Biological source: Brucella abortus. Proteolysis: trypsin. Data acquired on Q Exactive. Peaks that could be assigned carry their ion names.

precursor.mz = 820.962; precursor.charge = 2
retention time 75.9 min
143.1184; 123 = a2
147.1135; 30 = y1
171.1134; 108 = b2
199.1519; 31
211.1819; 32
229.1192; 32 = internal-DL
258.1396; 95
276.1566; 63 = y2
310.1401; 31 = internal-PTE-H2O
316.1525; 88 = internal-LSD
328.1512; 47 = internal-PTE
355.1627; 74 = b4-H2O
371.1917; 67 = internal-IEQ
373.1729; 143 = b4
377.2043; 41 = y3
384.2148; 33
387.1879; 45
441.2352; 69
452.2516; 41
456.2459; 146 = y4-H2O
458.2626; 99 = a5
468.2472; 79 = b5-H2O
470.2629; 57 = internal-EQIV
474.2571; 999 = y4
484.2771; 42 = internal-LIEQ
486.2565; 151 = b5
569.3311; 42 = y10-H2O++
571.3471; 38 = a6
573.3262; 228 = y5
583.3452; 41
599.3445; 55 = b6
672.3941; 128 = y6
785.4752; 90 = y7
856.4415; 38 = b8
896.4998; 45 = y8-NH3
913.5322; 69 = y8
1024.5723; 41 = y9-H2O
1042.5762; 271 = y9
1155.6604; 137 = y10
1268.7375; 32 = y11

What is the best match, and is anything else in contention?
GLSDLIEQIVVPTEK (0.99)

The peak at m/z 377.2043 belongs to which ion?
Assignment for m/z 377.2043: y3, i.e. the last 3 residues (TEK), charge 1+.